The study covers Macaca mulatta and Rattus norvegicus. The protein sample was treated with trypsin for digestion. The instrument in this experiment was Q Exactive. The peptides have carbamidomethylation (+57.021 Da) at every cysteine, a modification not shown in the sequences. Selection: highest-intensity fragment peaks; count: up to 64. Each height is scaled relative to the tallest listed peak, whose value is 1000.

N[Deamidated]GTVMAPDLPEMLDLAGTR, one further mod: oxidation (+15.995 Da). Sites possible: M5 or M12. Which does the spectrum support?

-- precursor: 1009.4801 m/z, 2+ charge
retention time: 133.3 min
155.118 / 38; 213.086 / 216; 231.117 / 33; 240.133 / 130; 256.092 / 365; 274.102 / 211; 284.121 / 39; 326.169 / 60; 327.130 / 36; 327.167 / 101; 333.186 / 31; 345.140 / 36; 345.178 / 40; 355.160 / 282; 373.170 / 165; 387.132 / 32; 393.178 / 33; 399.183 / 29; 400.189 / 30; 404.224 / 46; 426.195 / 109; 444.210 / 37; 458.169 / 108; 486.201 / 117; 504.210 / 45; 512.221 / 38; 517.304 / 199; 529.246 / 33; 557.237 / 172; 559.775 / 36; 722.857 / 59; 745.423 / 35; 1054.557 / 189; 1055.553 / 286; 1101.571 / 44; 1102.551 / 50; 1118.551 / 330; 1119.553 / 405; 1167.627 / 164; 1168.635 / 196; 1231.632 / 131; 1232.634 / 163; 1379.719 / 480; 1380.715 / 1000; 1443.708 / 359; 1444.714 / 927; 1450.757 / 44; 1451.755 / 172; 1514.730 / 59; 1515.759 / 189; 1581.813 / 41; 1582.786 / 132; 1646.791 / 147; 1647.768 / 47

N[Deamidated]GTVMAPDLPEM[Oxidation]LDLAGTR, with M12 as the site. There is a fit between y10 at 1118.551, y11 at 1231.632 and y13 at 1443.708 and M12, and none between y10 at 1118.551, y11 at 1231.632 and y13 at 1443.708 and M5.

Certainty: strong
Annotation:
  1379.719 y13-CH4SO
  1119.553 y10 13C
  256.092 b3-H2O
  1443.708 y13
  1118.551 y10
  355.160 b4-H2O
  274.102 b3
  517.304 y5
  1168.635 y11-CH4SO 13C
  557.237 b6-H2O
  373.170 b4
  1167.627 y11-CH4SO
  1232.634 y11 13C
  1231.632 y11
  486.201 b5-H2O
  326.169 int(PDL)
  1514.730 y14
  404.224 y4
  504.210 b5
  284.121 int(APD)
  559.775 y10²⁺
  745.423 y7
  333.186 y3